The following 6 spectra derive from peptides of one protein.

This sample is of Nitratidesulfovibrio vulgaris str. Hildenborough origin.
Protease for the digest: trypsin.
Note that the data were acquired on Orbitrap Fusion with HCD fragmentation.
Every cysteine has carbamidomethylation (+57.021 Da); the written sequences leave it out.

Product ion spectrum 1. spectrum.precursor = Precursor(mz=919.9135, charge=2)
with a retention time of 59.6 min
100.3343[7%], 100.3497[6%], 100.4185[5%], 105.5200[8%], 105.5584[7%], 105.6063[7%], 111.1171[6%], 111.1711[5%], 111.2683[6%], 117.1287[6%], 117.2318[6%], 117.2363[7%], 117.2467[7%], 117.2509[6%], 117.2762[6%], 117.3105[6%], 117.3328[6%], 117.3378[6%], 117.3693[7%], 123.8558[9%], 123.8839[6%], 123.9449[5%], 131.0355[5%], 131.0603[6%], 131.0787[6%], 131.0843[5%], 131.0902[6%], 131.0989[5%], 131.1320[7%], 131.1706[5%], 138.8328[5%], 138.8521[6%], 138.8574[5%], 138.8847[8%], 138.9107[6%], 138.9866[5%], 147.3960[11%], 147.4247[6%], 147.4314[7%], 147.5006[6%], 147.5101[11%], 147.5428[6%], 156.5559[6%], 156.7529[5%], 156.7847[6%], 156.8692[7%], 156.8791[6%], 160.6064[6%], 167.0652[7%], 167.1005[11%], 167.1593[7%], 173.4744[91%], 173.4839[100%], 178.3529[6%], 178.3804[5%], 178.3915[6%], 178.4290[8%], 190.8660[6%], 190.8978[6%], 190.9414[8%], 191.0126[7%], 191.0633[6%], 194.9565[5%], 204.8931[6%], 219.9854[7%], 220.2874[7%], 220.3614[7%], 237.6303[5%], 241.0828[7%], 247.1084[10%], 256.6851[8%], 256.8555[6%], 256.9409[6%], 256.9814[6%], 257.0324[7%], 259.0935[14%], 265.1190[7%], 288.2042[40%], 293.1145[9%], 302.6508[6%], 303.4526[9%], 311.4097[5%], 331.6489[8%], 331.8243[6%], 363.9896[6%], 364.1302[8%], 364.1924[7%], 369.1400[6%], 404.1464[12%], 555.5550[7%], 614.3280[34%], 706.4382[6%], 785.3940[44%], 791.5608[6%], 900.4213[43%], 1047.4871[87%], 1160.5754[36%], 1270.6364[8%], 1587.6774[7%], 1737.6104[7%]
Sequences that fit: {"EYEEQLFDGNPNDIR": "99%"}
Annotated peaks:
288.2042  y2
614.3280  y5
785.3940  y7
900.4213  y8
1047.4871  y9
1160.5754  y10
293.1145  b2
404.1464  b3-H2O
265.1190  a2

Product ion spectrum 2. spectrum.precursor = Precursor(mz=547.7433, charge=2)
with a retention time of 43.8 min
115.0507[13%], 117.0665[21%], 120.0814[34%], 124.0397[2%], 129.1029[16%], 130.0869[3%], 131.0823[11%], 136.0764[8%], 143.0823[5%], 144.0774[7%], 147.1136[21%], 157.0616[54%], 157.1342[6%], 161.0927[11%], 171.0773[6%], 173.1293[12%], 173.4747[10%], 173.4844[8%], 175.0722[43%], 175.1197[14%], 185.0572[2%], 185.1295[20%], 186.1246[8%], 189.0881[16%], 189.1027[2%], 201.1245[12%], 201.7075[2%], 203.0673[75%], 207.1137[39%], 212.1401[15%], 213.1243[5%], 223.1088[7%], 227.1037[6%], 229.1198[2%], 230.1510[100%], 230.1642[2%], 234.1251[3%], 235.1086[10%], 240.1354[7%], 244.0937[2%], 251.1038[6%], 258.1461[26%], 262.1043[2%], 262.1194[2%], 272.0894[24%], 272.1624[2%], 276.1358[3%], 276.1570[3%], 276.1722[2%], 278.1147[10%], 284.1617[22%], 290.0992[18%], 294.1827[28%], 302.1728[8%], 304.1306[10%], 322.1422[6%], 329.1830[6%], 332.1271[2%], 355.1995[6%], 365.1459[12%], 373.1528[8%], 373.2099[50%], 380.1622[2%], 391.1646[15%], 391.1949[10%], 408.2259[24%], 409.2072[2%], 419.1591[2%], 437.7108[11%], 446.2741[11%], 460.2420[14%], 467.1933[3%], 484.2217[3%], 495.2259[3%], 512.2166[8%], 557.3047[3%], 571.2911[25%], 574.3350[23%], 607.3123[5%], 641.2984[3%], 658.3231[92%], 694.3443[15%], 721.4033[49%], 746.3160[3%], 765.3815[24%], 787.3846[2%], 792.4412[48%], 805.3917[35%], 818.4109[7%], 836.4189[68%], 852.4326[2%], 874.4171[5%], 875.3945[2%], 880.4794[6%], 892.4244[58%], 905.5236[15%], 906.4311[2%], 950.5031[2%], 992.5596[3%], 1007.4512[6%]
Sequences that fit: {"SDSFSYNFK": "99%"}
Annotated peaks:
147.1136  y1
294.1827  y2
408.2259  y3
571.2911  y4
658.3231  y5
805.3917  y6
892.4244  y7
1007.4512  y8
203.0673  b2
290.0992  b3
129.1029  y1-H2O
130.0869  y1-NH3
276.1722  y2-H2O
641.2984  y5-NH3
787.3846  y6-H2O
874.4171  y7-H2O
875.3945  y7-NH3
437.7108  y7-H2O 2+
495.2259  y8-H2O 2+
185.0572  b2-H2O
272.0894  b3-H2O
419.1591  b4-H2O
175.0722  a2
262.1043  a3
304.1306  SFS-H2O internal
322.1422  SFS internal
365.1459  SYN internal
512.2166  FSYN internal
120.0814  Imm-F
136.0764  Imm-Y
Apparently also in the isolation window: TSLAFQTVAR (2+, m/z 547.30): y1 175.1197, b2 189.0881, b3 302.1728, b4 373.2099, y4 446.2741, y5 574.3350, y6 721.4033, y7 792.4412, y8 905.5236, y9 992.5596

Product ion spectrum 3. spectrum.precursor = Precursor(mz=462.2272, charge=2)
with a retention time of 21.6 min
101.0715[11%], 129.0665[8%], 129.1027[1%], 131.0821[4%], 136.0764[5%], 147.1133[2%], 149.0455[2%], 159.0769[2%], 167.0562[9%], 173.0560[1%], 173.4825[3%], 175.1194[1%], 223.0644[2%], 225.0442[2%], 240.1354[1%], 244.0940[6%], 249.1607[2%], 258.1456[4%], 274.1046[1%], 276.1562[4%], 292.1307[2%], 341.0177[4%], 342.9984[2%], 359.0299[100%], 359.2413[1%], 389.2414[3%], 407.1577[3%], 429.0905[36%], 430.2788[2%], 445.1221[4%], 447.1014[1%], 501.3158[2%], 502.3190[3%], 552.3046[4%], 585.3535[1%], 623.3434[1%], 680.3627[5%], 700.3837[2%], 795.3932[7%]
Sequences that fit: {"GADGAYIEK": "99%"}
Annotated peaks:
147.1133  y1
276.1562  y2
389.2414  y3
552.3046  y4
623.3434  y5
680.3627  y6
795.3932  y7
129.0665  b2
244.0940  b3
129.1027  y1-H2O
258.1456  y2-H2O
101.0715  a2
292.1307  GAY internal
407.1577  DGAY internal
136.0764  Imm-Y
Apparently also in the isolation window: SADM(ox)AALAR (2+, m/z 461.23): b2 159.0769, y1 175.1194, b3 274.1046, y3 359.2413, y4 430.2788, y5 501.3158

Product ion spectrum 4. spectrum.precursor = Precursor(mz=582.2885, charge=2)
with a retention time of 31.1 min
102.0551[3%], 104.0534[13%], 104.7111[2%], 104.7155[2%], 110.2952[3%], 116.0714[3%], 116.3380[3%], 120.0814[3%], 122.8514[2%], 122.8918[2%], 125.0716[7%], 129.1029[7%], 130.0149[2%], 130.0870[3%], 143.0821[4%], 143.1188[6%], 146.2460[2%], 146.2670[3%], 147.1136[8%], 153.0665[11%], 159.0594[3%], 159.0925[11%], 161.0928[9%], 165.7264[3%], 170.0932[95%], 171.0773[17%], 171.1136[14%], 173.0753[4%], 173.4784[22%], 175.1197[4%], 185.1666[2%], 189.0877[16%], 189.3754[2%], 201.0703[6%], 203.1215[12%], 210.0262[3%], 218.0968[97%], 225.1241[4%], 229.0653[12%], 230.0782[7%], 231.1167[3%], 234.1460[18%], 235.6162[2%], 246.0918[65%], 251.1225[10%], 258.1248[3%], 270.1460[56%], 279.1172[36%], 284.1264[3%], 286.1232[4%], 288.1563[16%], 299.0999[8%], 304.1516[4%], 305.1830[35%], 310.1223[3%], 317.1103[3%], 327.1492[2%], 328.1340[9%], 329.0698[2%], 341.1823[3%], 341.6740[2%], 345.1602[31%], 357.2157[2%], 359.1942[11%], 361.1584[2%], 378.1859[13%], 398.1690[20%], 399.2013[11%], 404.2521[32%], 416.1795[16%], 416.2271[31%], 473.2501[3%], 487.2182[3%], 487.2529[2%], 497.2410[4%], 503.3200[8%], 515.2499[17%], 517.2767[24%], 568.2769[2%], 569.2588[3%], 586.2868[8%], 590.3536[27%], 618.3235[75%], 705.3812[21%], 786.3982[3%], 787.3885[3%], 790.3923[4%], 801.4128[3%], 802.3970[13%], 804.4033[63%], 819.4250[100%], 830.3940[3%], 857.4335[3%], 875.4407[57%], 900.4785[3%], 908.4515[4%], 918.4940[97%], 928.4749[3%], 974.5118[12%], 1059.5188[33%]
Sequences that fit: {"NMVNDSVVASK": "99%"}
Annotated peaks:
147.1136  y1
234.1460  y2
305.1830  y3
404.2521  y4
503.3200  y5
590.3536  y6
705.3812  y7
819.4250  y8
918.4940  y9
246.0918  b2
345.1602  b3
129.1029  y1-H2O
130.0870  y1-NH3
288.1563  y3-NH3
801.4128  y8-H2O
802.3970  y8-NH3
900.4785  y9-H2O
229.0653  b2-NH3
327.1492  b3-H2O
328.1340  b3-NH3
218.0968  a2
143.1188  VA-CO internal
171.1136  VA internal
203.1215  MV-CO internal
230.0782  ND internal
231.1167  MV internal
299.0999  NDS-H2O internal
317.1103  NDS internal
357.2157  SVVA internal
416.1795  VNDS internal
104.0534  Imm-M

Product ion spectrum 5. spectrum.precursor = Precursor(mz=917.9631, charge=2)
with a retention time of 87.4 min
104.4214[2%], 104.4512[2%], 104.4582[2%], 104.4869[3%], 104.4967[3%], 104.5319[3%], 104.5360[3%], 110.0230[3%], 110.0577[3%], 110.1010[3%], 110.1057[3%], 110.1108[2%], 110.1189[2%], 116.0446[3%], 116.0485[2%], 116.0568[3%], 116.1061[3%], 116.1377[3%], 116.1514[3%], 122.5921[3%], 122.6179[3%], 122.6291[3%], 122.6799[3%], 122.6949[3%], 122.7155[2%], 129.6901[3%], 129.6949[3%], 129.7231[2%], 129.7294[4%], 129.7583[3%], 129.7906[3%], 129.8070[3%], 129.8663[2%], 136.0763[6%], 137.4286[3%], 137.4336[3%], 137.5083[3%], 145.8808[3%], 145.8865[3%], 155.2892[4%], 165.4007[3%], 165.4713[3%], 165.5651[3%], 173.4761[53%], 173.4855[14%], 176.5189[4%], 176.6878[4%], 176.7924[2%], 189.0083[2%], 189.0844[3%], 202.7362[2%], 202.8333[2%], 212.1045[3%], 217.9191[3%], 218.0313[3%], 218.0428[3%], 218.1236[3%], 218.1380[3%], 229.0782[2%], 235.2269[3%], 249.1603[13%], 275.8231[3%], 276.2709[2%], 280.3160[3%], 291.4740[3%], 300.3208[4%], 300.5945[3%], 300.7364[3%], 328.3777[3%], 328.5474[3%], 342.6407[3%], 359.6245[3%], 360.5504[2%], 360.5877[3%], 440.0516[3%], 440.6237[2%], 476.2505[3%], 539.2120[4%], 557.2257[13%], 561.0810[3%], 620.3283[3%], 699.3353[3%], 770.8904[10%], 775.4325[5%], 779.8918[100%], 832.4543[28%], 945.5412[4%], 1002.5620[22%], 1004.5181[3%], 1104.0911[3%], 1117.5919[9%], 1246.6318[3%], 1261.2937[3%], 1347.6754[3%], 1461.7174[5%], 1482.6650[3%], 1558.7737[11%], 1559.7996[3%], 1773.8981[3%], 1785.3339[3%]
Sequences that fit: {"YLPGGTEDGLGSLVTAER": "99%"}
Annotated peaks:
476.2505  y4
775.4325  y7
832.4543  y8
945.5412  y9
1002.5620  y10
1117.5919  y11
1246.6318  y12
1347.6754  y13
1461.7174  y15
1558.7737  y16
779.8918  y16 2+
770.8904  y16-H2O 2+
249.1603  a2
212.1045  PGG internal
557.2257  PGGTED internal
136.0763  Imm-Y

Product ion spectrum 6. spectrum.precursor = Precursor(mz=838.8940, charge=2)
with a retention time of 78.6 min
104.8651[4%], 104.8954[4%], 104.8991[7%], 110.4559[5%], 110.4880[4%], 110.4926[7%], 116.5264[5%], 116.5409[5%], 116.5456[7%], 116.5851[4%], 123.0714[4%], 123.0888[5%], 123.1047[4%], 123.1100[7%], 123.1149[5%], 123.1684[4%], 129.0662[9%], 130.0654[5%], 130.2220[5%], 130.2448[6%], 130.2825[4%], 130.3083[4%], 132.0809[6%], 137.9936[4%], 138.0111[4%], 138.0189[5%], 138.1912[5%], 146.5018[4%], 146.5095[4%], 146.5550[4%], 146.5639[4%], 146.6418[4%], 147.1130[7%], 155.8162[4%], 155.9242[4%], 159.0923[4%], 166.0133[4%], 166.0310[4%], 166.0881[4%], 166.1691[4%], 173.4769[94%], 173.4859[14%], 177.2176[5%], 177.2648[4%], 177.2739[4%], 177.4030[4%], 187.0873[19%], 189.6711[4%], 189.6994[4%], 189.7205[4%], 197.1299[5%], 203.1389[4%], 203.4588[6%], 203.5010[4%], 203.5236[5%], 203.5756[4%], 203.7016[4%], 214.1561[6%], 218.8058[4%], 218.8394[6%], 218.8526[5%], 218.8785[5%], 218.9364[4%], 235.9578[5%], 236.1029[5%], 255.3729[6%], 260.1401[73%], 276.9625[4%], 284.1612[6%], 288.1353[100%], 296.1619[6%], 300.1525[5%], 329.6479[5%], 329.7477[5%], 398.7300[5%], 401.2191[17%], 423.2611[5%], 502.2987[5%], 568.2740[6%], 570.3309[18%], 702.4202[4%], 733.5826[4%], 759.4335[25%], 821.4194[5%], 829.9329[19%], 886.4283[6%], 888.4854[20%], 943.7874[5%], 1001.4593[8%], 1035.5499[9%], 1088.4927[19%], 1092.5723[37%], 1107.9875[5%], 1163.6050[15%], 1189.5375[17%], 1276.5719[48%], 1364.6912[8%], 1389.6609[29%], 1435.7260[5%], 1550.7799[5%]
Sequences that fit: {"TWLSTSDNSDFYIK": "99%"}
Annotated peaks:
147.1130  y1
423.2611  y3
570.3309  y4
886.4283  y7
1001.4593  y8
1088.4927  y9
1189.5375  y10
1276.5719  y11
1389.6609  y12
288.1353  b2
401.2191  b3
260.1401  a2
159.0923  Imm-W
Apparently also in the isolation window: QIASNAGFEGSIVVER (2+, m/z 838.93): y4 502.2987, y6 702.4202, y7 759.4335, y8 888.4854, y9 1035.5499, y10 1092.5723, y11 1163.6050, y13 1364.6912, y14 1435.7260

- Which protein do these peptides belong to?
  Hemolysin-type calcium-binding repeat protein (DVU_1012, Q72DB7).